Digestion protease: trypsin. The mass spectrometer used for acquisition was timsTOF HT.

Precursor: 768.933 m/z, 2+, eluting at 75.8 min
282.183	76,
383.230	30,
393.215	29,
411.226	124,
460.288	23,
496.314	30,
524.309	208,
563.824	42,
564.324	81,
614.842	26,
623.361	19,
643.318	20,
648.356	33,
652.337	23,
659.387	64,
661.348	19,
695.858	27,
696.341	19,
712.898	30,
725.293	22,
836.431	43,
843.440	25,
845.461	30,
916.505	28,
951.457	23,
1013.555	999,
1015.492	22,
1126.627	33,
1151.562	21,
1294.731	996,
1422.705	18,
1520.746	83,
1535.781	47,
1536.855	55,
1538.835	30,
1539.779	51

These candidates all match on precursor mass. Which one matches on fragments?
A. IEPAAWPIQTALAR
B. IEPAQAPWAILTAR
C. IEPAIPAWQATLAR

IEPAIPAWQATLAR (C). b and y ions matched: 5 for A, 5 for B and 10 for C.

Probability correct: 99%
Assigned peaks: y_4 (460.29), y_6 (659.39), y_7 (845.46), y_8 (916.51), y_9 (1013.56), y_10 (1126.63), y_10^2+ (563.82), y_12 (1294.73), b_4 (411.23), b_5 (524.31), b_4-18 (393.22), a_4 (383.23), a_5 (496.31), prec (1536.86), int PAI (282.18)